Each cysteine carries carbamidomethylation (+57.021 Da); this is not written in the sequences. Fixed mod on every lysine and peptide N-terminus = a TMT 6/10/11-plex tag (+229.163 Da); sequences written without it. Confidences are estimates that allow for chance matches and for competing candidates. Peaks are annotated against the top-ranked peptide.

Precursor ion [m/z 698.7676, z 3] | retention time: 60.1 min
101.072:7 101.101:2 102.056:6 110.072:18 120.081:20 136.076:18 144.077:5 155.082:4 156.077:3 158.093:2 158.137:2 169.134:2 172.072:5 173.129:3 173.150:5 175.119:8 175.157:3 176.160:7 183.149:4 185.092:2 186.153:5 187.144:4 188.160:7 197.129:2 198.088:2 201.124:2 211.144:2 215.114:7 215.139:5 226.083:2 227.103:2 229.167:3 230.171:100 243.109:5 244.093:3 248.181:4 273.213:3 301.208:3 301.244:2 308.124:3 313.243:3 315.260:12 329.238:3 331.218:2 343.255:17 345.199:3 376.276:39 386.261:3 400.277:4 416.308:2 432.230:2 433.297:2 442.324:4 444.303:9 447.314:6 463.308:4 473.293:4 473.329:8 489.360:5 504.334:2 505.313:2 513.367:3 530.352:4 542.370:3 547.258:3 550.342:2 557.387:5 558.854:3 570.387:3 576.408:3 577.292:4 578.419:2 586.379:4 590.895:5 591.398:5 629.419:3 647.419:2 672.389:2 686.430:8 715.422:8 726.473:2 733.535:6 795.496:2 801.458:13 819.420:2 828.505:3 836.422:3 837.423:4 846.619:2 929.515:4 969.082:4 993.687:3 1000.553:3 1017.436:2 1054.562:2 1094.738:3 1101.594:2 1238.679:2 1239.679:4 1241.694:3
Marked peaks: 376.276 (y1 +K) | 733.535 (y2 +K) | 846.619 (y3 +I) | 993.687 (y4 +F) | 1094.738 (y5 +T) | 647.419 (y7++ +QA) | 343.255 (b1 +L) | 444.303 (b2 +T) | 557.387 (b3 +L) | 686.430 (b4 +E) | 801.458 (b5 +D) | 929.515 (b6 +Q) | 1000.553 (b7 +A) | 1101.594 (b8 +T) | 315.260 (a1) | 416.308 (a2) | 101.072 (immonium Q) | 102.056 (immonium E) | 120.081 (immonium F) | 230.171 (cleaved tag)
Proposed sequence: LTLEDQATFIKK (prob. 0.99)
Formula: C88[13C]12H167N18[15N]3O26 | Explained intensity: 46% | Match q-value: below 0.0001 | Taxon: Mus musculus | Neutral mass: 2093.281 Da

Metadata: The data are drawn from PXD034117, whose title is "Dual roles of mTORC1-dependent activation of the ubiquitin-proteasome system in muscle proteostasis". The sample comes from Mus musculus. Sample details: material: skeletal muscle. Digestion protease: trypsin. Mass spectrometer: Q Exactive HF.